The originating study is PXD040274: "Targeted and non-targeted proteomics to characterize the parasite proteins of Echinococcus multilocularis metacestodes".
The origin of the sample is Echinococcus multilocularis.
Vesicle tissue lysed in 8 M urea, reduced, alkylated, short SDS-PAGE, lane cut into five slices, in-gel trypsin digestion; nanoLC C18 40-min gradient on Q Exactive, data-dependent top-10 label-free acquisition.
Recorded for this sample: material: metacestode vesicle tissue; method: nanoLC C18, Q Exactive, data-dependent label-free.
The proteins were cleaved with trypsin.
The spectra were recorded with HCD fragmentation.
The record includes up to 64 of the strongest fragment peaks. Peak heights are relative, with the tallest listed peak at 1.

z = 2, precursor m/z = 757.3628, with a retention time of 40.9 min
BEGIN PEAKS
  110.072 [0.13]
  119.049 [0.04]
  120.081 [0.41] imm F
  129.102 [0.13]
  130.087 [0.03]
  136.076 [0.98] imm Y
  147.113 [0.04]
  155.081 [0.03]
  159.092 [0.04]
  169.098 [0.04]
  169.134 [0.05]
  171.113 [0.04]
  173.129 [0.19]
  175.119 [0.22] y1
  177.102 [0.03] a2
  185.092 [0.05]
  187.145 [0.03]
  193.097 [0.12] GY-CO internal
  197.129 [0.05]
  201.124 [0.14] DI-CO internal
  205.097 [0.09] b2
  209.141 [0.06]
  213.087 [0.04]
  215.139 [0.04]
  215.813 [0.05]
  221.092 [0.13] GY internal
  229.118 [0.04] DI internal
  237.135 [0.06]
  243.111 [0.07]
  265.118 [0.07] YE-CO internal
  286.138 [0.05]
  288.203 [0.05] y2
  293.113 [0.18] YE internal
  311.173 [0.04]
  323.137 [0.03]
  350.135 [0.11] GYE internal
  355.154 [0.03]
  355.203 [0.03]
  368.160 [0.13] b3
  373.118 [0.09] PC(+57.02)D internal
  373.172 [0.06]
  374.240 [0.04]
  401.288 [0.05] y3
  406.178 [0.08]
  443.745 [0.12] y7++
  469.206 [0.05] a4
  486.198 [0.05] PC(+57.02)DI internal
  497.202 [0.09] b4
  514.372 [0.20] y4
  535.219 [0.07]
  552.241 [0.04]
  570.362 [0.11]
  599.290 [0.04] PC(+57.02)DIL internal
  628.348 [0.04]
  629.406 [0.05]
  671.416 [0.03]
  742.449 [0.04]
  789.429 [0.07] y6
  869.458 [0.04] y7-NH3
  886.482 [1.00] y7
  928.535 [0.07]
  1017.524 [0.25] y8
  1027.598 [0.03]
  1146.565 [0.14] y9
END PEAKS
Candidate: FGYEMPC(+57.02)DILLR
Conf.: very strong
Other contenders: -
Theoretical neutral mass: 1512.7105 Da
Precursor error: +0.4 ppm
Explained intensity: 70%
Bond coverage: 9 of 11
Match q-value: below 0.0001
Measured neutral mass: 1512.711 Da
Order taken from the database: F1-G2, C7-D8